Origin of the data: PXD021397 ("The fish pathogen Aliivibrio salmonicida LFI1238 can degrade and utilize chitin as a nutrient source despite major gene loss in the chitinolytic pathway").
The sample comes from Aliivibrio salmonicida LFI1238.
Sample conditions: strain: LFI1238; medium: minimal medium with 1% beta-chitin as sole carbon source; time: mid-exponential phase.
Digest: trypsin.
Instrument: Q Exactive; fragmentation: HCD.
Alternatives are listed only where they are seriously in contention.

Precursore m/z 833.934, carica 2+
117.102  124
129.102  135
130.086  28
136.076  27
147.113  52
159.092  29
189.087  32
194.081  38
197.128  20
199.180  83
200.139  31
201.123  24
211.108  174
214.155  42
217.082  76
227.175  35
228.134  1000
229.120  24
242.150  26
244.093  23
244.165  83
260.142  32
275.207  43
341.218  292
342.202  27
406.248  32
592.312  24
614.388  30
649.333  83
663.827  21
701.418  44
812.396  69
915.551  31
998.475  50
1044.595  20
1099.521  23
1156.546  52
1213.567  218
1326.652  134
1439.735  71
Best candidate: VQIIGGTWYGGEMKK
Match confidence: firm
Other contenders: nothing close
Theoretical neutral mass: 1665.8549 Da | Share of listed intensity explained: 83% | Bonds covered: 12 of 14 | Taxon: Aliivibrio salmonicida
Labelled peaks: 129.102 = y1-H2O, 130.086 = y1-NH3, 136.076 = immonium Y, 147.113 = y1, 159.092 = immonium W, 199.180 = internal II-CO, 200.139 = a2, 211.108 = b2-NH3, 214.155 = internal QI-CO, 227.175 = internal II, 228.134 = b2, 242.150 = internal QI, 244.093 = internal GGE, 260.142 = internal MK, 275.207 = y2, 341.218 = b3, 406.248 = y3, 592.312 = y5, 649.333 = y6, 663.827 = y12(2+), 812.396 = y7, 998.475 = y8, 1099.521 = y9, 1156.546 = y10, 1213.567 = y11, 1326.652 = y12, 1439.735 = y13
Likely interfering peptide: SEVENTQKEAIDLETISPELKK/3 at m/z 834.44, with 217.082 = b2, 614.388 = y5, 701.418 = y6, 915.551 = y8, 1044.595 = y9